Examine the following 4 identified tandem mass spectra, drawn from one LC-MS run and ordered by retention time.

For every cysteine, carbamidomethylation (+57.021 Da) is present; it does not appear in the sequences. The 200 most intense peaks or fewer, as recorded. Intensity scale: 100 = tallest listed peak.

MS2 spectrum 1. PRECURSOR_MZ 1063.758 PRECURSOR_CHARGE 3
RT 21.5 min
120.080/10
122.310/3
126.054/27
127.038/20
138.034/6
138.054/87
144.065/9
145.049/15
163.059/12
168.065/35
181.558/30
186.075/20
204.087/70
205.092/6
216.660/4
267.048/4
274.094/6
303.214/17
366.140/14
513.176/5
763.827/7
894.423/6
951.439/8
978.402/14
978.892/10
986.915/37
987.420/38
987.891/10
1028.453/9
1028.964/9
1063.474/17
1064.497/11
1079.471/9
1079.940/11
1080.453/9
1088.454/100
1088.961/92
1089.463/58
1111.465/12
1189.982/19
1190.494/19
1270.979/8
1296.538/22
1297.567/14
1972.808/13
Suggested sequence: FAN(+1216.42)NTEGQCGTCTNDRK 90%
Chemical formula: C122H197N29O66S2
Intensity explained: 73%
Measured neutral mass: 3188.252 Da
Interpreted peaks: 120.08 (immonium F) | 138.05 (ox HexNAc fragment) | 144.07 (ox HexNAc fragment) | 168.07 (ox HexNAc-2H2O) | 186.08 (ox HexNAc-H2O) | 204.09 (ox HexNAc) | 205.09 (ox HexNAc isotope) | 303.21 (y2+) | 366.14 (ox HexHexNAc) | 763.83 (y13++) | 894.42 (y7+) | 951.44 (y8+) | 986.92 (Y0++) | 987.42 (Y0++ isotope) | 1088.45 (Y1++) | 1088.96 (Y1++ isotope) | 1089.46 (Y1++ 2nd isotope) | 1111.47 (y9+) | 1189.98 (Y2++) | 1190.49 (Y2++ isotope) | 1296.54 (y11+) | 1972.81 (Y0+)

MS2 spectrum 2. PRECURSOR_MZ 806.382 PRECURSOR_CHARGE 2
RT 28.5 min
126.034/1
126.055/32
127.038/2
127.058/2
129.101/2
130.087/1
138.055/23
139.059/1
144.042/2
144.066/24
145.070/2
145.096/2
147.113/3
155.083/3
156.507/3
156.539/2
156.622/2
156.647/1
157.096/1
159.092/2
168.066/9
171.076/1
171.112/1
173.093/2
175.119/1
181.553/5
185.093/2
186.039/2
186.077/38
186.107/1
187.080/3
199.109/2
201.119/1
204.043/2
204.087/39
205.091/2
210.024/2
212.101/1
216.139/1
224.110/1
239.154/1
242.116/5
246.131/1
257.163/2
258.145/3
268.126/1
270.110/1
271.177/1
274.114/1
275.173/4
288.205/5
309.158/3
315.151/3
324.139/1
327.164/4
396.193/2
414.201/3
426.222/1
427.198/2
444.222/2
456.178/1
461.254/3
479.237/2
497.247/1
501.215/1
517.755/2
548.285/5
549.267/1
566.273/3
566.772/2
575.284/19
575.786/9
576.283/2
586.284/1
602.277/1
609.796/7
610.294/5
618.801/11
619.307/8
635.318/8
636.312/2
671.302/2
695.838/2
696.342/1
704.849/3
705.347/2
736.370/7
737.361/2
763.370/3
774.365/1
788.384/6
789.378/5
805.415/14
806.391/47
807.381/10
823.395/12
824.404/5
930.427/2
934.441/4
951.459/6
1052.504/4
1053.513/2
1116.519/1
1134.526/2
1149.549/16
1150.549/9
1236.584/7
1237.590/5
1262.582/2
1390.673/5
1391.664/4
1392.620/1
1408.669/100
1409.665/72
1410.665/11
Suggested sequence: ATSPTQSTSSWQK plus O-linked sugar of composition HexNAc1 (+203.079 Da), site not determined 90%
Measured neutral mass: 1610.749 Da
Interpreted peaks: 129.10 (y1-H2O+) | 138.06 (ox HexNAc fragment) | 139.06 (ox HexNAc fragment isotope) | 144.07 (ox HexNAc fragment) | 145.07 (ox HexNAc fragment isotope) | 145.10 (a2+) | 147.11 (y1+) | 155.08 (b2-H2O+) | 157.10 (int. SP-CO) | 159.09 (immonium W) | 168.07 (ox HexNAc-2H2O) | 171.11 (int. PT-CO) | 173.09 (b2+) | 185.09 (int. SP) | 186.08 (ox HexNAc-H2O) | 187.08 (ox HexNAc-H2O isotope) | 199.11 (int. PT) | 204.09 (ox HexNAc) | 205.09 (ox HexNAc isotope) | 242.12 (b3-H2O+) | 257.16 (y2-H2O+) | 258.15 (y2-NH3+) | 275.17 (y2+) | 414.20 (int. SPTQ) | 444.22 (y3-NH3+) | 461.25 (y3+) | 517.76 (y9-H2O++) | 548.29 (y4+) | 566.27 (y10-H2O++) | 566.77 (y10-H2O++ isotope) | 575.28 (y10++) | 575.79 (y10++ isotope) | 576.28 (y10++ 2nd isotope) | 586.28 (b6+) | 609.80 (y11-H2O++) | 610.29 (y11-H2O++ isotope) | 618.80 (y11++) | 619.31 (y11++ isotope) | 635.32 (y5+) | 704.85 (Y0++) | 705.35 (Y0++ isotope) | 736.37 (y6+) | 774.37 (b8+) | 823.40 (y7+) | 824.40 (y7+ isotope) | 930.43 (b10-H2O+) | 934.44 (y8-NH3+) | 951.46 (y8+) | 1052.50 (y9+) | 1053.51 (y9+ isotope) | 1134.53 (b11+) | 1149.55 (y10+) | 1150.55 (y10+ isotope) | 1236.58 (y11+) | 1237.59 (y11+ isotope) | 1262.58 (b12+) | 1408.67 (Y0+) | 1409.67 (Y0+ isotope) | 1410.67 (Y0+ 2nd isotope)

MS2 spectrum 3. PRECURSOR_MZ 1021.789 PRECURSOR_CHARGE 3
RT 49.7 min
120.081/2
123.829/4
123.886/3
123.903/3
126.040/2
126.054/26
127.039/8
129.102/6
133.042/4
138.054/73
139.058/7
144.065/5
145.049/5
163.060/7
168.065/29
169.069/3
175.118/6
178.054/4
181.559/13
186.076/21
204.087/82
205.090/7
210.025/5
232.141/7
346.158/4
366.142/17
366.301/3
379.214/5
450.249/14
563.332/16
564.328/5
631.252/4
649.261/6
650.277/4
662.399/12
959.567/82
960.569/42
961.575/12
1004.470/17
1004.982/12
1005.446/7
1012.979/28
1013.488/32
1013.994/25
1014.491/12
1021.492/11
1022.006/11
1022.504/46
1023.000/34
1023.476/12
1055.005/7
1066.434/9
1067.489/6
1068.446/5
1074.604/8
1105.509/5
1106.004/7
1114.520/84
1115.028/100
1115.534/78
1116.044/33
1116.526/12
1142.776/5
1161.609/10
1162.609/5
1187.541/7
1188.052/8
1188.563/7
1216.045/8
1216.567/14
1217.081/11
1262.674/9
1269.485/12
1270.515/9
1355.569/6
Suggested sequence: SSCGKEN(+1038.38)TSDPSLVIAFGR 90%
Chemical formula: C124H203N27O60S
Intensity explained: 72%
Measured neutral mass: 3062.345 Da
Interpreted peaks: 120.08 (immonium F) | 133.04 (immonium C(cam)) | 138.05 (ox HexNAc fragment) | 139.06 (ox HexNAc fragment isotope) | 144.07 (ox HexNAc fragment) | 168.07 (ox HexNAc-2H2O) | 169.07 (ox HexNAc-2H2O isotope) | 175.12 (y1+) | 186.08 (ox HexNAc-H2O) | 204.09 (ox HexNAc) | 205.09 (ox HexNAc isotope) | 232.14 (y2+) | 366.14 (ox HexHexNAc) | 379.21 (y3+) | 450.25 (y4+) | 563.33 (y5+) | 631.25 (b6-H2O+) | 649.26 (b6+) | 662.40 (y6+) | 959.57 (y9+) | 960.57 (y9+ isotope) | 961.58 (y9+ 2nd isotope) | 1012.98 (Y0++) | 1013.49 (Y0++ isotope) | 1013.99 (Y0++ 2nd isotope) | 1014.49 (Y0++ 3rd isotope) | 1074.60 (y10+) | 1114.52 (Y1++) | 1115.03 (Y1++ isotope) | 1115.53 (Y1++ 2nd isotope) | 1116.04 (Y1++ 3rd isotope) | 1161.61 (y11+) | 1162.61 (y11+ isotope) | 1187.54 (Y1+Fuc++) | 1188.05 (Y1+Fuc++ isotope) | 1188.56 (Y1+Fuc++ 2nd isotope) | 1216.05 (Y2++) | 1262.67 (y12+)

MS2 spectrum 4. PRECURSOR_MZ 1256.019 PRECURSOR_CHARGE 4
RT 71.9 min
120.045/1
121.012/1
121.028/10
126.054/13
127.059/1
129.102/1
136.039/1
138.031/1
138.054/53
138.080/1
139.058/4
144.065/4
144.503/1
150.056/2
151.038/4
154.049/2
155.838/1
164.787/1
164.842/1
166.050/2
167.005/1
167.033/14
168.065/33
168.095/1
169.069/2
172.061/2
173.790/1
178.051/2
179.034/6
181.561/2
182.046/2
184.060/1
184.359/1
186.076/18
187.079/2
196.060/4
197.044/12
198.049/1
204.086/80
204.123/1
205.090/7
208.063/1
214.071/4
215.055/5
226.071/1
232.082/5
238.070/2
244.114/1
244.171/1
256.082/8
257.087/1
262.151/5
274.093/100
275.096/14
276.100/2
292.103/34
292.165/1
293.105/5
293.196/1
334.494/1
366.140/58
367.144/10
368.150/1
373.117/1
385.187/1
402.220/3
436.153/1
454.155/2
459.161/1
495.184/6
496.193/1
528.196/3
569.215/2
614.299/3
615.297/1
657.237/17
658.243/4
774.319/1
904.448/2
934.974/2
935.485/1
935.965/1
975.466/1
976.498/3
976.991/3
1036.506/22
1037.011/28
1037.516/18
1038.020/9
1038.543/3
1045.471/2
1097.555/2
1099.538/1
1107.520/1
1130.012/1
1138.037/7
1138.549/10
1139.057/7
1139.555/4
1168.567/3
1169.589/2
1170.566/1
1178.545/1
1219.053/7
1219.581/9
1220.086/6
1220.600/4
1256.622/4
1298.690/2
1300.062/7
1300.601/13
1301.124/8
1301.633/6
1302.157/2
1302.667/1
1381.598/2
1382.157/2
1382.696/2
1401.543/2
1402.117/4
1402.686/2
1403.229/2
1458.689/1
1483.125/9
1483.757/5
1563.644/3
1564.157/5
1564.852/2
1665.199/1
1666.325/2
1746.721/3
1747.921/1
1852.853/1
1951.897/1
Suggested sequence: KLCPDCPLLAPLN(+3152.10)DSR 90%
Chemical formula: C199H326N32O112S2
Intensity explained: 66%
Measured neutral mass: 5020.047 Da
Interpreted peaks: 138.05 (ox HexNAc fragment) | 139.06 (ox HexNAc fragment isotope) | 144.07 (ox HexNAc fragment) | 168.07 (ox HexNAc-2H2O) | 169.07 (ox HexNAc-2H2O isotope) | 186.08 (ox HexNAc-H2O) | 187.08 (ox HexNAc-H2O isotope) | 204.09 (ox HexNAc) | 205.09 (ox HexNAc isotope) | 262.15 (y2+) | 274.09 (ox NeuAc-H2O) | 275.10 (ox NeuAc-H2O isotope) | 276.10 (ox NeuAc-H2O 2nd isotope) | 292.10 (ox NeuAc) | 293.11 (ox NeuAc isotope) | 366.14 (ox HexHexNAc) | 367.14 (ox HexHexNAc isotope) | 368.15 (ox HexHexNAc 2nd isotope) | 373.12 (int. CPD) | 402.22 (b3+) | 528.20 (ox Hex2HexNAc) | 614.30 (b5+) | 615.30 (b5+ isotope) | 657.24 (ox HexHexNAcNeuAc) | 658.24 (ox HexHexNAcNeuAc isotope) | 774.32 (b6+) | 934.97 (Y0++) | 935.49 (Y0++ isotope) | 1036.51 (Y1++) | 1037.01 (Y1++ isotope) | 1037.52 (Y1++ 2nd isotope) | 1038.02 (Y1++ 3rd isotope) | 1097.56 (b9+) | 1138.04 (Y2++) | 1168.57 (b10+) | 1219.05 (Y3++)

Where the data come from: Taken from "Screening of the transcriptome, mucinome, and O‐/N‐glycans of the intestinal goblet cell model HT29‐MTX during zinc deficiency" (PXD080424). The analysed material came from Homo sapiens. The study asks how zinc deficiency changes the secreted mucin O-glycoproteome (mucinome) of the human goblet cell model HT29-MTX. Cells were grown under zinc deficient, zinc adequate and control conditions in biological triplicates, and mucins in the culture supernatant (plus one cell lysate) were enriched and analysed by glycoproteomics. The digesting enzyme was trypsin. Acquired on Orbitrap Eclipse with HCD.